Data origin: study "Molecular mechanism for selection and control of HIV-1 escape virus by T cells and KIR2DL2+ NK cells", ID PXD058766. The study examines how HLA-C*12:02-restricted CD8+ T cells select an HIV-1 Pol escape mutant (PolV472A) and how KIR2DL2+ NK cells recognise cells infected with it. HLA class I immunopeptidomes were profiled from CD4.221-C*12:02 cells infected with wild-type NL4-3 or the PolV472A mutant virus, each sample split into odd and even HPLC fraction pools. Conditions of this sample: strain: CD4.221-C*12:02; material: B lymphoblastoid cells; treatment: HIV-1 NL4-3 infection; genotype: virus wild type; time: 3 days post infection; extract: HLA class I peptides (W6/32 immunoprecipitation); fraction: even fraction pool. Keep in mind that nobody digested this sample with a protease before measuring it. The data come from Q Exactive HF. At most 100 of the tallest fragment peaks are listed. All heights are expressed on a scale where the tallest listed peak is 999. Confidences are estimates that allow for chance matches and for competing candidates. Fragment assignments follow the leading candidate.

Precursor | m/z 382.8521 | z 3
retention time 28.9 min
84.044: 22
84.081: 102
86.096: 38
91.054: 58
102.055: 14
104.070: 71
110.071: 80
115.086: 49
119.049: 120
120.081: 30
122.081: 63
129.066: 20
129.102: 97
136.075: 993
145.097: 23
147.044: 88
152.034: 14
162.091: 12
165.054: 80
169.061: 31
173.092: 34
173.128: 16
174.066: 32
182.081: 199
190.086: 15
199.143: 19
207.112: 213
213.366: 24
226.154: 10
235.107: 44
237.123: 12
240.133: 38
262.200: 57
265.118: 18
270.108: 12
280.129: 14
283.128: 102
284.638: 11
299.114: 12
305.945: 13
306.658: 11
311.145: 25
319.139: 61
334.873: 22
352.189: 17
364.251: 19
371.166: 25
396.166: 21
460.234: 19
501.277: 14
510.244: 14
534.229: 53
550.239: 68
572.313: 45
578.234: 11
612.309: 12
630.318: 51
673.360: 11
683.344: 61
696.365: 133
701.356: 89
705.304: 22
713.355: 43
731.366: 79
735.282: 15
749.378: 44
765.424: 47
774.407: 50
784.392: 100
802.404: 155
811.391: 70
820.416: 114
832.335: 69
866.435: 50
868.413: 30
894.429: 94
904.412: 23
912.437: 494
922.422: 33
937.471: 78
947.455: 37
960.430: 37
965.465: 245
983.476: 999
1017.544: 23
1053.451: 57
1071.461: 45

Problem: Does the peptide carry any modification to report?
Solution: Nope.

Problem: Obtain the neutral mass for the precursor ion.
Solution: The m/z less the proton mass (1.00728), all multiplied by 3, is 1145.534 Da.

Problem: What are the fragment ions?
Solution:
mz,ion
182.081,y1 +Y
283.128,y2 +T
696.365,y5 +RKE
811.391,y6 +D
912.437,y7 +T
983.476,y8 +A
235.107,b2 +YA
965.465,b8
265.118,y2-H2O
894.429,y7-H2O
947.455,b8-H2O
207.112,a2
937.471,a8
145.097,internal AT-CO
173.092,internal AT
501.277,internal TDRK
84.044,imm(E-H2O)
84.081,imm(K-NH3)
102.055,imm(E)
136.075,imm(Y)

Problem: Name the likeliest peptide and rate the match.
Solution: YATDRKETY
Confidence: very strong, 99%
Runners-up: none

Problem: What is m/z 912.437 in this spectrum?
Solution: m/z 912.437, ion y7, the last 7 residues (TDRKETY), charge 1+.

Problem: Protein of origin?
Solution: ATP synthase mitochondrial F1 complex assembly factor 1 (ATPAF1, Q5TC12, Homo sapiens), residues 280 to 288.

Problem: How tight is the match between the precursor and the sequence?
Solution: Calc. m/z 382.8524, error -0.7 ppm.

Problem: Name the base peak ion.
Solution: You are looking at y8 at m/z 983.476, which corresponds to the last 8 residues (ATDRKETY), charge 1+.